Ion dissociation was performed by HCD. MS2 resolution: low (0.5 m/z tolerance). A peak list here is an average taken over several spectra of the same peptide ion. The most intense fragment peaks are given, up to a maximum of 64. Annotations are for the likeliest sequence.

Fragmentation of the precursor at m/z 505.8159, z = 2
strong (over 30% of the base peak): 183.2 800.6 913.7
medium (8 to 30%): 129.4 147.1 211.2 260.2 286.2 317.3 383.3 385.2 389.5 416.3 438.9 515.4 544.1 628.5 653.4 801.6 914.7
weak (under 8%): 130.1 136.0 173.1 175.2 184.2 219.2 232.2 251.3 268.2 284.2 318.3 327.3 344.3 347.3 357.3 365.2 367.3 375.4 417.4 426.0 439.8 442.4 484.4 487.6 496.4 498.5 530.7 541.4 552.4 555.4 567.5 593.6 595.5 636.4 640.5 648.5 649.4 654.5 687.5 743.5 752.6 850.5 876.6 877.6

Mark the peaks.
y1 = 147.1, y2 = 260.2, y3 = 317.3, y4 = 416.3, y5 = 515.4, y6 = 628.5, y7 = 743.5, y8 = 800.6, y9 = 913.7, b2 = 211.2, b3 = 268.2, b4 = 383.3, b5 = 496.4, b6 = 595.5, y5-NH3 = 498.5, b4-H2O = 365.2, a2 = 183.2, y4 isotope = 417.4, y8 isotope = 801.6, y9 isotope = 914.7

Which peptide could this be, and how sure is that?
PIGDLVVGLK, 99%